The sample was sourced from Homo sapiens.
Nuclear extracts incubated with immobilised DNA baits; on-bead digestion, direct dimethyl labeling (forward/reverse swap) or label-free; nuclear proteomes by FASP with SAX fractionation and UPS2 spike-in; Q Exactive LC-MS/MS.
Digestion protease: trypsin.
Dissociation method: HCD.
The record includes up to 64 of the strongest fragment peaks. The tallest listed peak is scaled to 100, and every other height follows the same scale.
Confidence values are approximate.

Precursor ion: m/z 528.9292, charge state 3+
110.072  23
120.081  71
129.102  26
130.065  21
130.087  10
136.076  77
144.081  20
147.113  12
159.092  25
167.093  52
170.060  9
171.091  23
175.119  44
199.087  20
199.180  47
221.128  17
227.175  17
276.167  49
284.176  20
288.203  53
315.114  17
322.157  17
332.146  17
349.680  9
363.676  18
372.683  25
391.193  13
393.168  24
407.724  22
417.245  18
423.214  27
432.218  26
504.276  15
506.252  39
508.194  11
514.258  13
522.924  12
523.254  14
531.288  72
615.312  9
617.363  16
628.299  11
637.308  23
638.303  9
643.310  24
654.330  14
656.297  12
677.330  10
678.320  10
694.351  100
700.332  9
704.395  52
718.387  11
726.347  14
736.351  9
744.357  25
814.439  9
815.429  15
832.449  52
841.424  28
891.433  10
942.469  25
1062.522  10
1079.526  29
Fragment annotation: 175.119 is y1 +R, 288.203 is y2 +L, 417.245 is y3 +E, 531.288 is y4 +N, 694.351 is y5 +Y, 841.424 is y6 +F, 942.469 is y7 +T, 1079.526 is y8 +H, 643.310 is b4, 322.157 is b4++, 744.357 is b5 +T, 372.683 is b5++, 891.433 is b6 +F, 514.258 is y4-NH3, 677.330 is y5-NH3, 726.347 is b5-H2O, 363.676 is b5-H2O++, 129.102 is a1, 522.924 is precursor-H2O+++, 523.254 is precursor-NH3+++, 110.072 is imm H, 120.081 is imm F, 136.076 is imm Y, 159.092 is imm W
Ranking: {"(carb)-IWYHTFYNELR": "probable, 90%"}
Modifications: carbamylation on the N-terminus; Molecular formula: C76H101N19O19; Calculated monoisotopic mass: 1583.7521 Da; Mass error: +8.6 ppm; Matched intensity: 49%; Backbone bonds with an ion: 8 of 10; From protein: Beta-actin-like protein 2 (ACTBL2, Q562R1); Species: Homo sapiens